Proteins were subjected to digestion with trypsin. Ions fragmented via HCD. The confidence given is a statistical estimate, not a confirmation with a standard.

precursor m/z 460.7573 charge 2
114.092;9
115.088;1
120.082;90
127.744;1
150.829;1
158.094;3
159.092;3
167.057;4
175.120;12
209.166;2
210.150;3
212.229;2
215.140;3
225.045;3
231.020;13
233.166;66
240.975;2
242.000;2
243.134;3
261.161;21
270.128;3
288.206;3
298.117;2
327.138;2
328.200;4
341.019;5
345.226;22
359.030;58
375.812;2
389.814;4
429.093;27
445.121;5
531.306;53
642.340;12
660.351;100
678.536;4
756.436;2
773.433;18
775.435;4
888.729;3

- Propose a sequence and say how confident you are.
  FLEWGLR
Reliability: secure, 99%
Also possible: none

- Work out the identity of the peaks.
  120.082 (F immonium); 158.094 (y1-NH3); 159.092 (W immonium); 175.120 (y1); 215.140 (int(LE-CO)); 233.166 (a2); 243.134 (int(LE)); 261.161 (b2); 288.206 (y2); 328.200 (y3-NH3); 345.226 (y3); 531.306 (y4); 642.340 (y5-H2O); 660.351 (y5); 773.433 (y6)

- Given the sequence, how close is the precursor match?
  A theoretical m/z of 460.7531 puts the error at +9.2 ppm.

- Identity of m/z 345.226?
  m/z 345.226 is y3: the last 3 residues (GLR), charge 1+.

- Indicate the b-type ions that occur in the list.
  b2.

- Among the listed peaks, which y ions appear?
  y1, y2, y3, y4, y5 and y6.